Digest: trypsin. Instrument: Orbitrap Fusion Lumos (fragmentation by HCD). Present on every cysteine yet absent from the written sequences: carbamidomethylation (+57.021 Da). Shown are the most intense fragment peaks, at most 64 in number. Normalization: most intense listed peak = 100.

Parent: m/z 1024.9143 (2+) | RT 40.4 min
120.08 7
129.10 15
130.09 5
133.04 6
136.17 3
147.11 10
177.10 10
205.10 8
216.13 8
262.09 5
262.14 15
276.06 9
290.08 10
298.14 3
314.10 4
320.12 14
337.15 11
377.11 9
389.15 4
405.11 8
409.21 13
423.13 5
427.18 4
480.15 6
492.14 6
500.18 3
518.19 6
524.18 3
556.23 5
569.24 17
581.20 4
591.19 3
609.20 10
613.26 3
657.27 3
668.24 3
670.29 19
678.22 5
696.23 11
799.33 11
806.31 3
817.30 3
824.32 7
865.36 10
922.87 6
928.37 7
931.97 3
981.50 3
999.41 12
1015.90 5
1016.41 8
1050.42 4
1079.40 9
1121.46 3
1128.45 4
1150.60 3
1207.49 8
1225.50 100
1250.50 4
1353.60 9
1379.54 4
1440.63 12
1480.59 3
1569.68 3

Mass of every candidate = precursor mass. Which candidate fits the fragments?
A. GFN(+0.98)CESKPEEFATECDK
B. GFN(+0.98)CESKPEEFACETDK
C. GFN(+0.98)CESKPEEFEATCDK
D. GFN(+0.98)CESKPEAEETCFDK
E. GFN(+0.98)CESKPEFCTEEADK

Option D: GFN(+0.98)CESKPEAEETCFDK. Matching the b and y ions to the spectrum gives 18 for A, 18 for B, 18 for C, 27 for D and 18 for E.

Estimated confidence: 0.99
Annotated peaks:
y1	147.11
y2	262.14
y3	409.21
y4	569.24
y5	670.29
y6	799.33
y7	928.37
y8	999.41
y9	1128.45
y10	1225.50
y10²⁺	613.26
y11	1353.60
y12	1440.63
y13	1569.68
y14²⁺	865.36
y15²⁺	922.87
b2	205.10
b3	320.12
b4	480.15
b5	609.20
b6	696.23
b7	824.32
b9	1050.42
b10	1121.46
b11	1250.50
b12	1379.54
b13	1480.59
y1-H2O	129.10
y1-NH3	130.09
y10-H2O	1207.49
b5-H2O	591.19
b6-H2O	678.22
b7-H2O	806.31
a2	177.10
a5	581.20
a6	668.24
parent-H2O²⁺	1015.90
parent-NH3²⁺	1016.41
int. SK	216.13
int. TC	262.09
int. N(+0.98)C	276.06
int. CE	290.08
int. PEA	298.14
int. CES	377.11
int. N(+0.98)CE	405.11
int. FN(+0.98)C	423.13
int. PEAE	427.18
int. N(+0.98)CES	492.14
int. TCFD	524.18
int. PEAEE	556.23
int. PEAEET	657.27
immonium F	120.08
immonium C(cam)	133.04